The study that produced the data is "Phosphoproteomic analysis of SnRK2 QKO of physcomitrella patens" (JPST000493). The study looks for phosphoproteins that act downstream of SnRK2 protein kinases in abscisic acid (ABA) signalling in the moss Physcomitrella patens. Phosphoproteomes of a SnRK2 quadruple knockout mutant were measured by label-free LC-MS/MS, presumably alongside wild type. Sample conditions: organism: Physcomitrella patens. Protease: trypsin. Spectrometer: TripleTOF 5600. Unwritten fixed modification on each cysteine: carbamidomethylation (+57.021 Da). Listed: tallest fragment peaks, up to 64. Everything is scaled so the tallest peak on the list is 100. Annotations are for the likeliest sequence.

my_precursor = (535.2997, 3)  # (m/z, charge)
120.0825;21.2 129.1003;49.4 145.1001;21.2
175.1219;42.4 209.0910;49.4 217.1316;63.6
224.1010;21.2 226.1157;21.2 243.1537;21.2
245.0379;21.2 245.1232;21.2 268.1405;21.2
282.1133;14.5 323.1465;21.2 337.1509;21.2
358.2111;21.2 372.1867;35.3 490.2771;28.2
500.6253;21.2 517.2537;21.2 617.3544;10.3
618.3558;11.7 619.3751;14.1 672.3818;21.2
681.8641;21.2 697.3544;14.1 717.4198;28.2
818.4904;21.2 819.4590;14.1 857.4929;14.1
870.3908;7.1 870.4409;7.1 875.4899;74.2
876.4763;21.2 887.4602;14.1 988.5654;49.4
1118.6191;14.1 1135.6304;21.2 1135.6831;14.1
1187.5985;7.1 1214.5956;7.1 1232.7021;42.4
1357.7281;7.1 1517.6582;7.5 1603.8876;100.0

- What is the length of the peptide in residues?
  14 amino acid residues.

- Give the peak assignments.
  120.0825 is imm. F, 175.1219 is y1+, 226.1157 is b2-NH3+, 358.2111 is PFI internal, 372.1867 is b3+, 618.3558 is y5+, 672.3818 is y12-H2O++, 717.4198 is y6+, 857.4929 is y8-H2O+, 870.4409 is b8-NH3+, 875.4899 is y8+, 887.4602 is b8+, 988.5654 is y9+, 1118.6191 is y10-NH3+, 1135.6304 is y10+, 1232.7021 is y11+

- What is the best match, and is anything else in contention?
  NKEPFIGTVKSVER
Confidence: 0.99

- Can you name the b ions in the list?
  b3 and b8.

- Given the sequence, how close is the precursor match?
  The error is +2.7 ppm, given a calculated m/z of 535.2983.

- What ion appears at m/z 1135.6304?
  That peak, m/z 1135.6304, is y10+: the last 10 residues (FIGTVKSVER), charge 1+.